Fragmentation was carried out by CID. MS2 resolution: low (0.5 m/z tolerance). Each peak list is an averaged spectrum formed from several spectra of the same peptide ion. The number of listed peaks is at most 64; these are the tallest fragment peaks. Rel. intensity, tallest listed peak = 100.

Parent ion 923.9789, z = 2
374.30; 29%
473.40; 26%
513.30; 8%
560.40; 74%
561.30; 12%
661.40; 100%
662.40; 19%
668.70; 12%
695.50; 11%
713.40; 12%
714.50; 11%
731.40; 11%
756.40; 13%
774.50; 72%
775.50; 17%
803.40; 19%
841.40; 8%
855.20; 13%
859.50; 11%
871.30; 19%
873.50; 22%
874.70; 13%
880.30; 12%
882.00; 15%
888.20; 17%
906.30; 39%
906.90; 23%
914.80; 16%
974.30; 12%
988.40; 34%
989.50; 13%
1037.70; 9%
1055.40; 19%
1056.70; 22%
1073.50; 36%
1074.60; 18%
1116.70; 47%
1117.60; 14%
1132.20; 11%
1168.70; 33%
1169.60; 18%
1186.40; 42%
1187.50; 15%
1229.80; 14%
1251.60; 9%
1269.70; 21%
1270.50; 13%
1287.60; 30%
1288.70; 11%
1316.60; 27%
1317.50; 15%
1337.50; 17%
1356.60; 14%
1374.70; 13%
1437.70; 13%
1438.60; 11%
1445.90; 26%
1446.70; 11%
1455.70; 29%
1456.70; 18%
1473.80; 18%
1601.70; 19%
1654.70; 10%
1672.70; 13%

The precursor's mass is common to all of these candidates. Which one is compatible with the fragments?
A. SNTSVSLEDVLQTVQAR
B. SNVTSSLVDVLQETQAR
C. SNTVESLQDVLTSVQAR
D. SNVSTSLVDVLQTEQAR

Best fit: C

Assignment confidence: 0.99
Identified fragments: y3 374.30, y4 473.40, y5 560.40, y6 661.40, y7 774.50, y8 873.50, y9 988.40, y10 1116.70, y11 1229.80, y12 1316.60, y13 1445.90, b7 731.40, b8 859.50, b9 974.30, b10 1073.50, b11 1186.40, b12 1287.60, b13 1374.70, b14 1473.80, b15 1601.70, b16 1672.70, y7-H2O 756.40, b5-H2O 513.30, b7-H2O 713.40, b8-H2O 841.40, b10-H2O 1055.40, b11-H2O 1168.70, b12-H2O 1269.70, b13-H2O 1356.60, b14-H2O 1455.70, y5 M+1 561.30, y6 M+1 662.40, y7 M+1 775.50, y9 M+1 989.50, b10 M+1 1074.60, y10 M+1 1117.60, b11 M+1 1187.50, b12-H2O M+1 1270.50, b12 M+1 1288.70, y12 M+1 1317.50, b14-H2O M+1 1456.70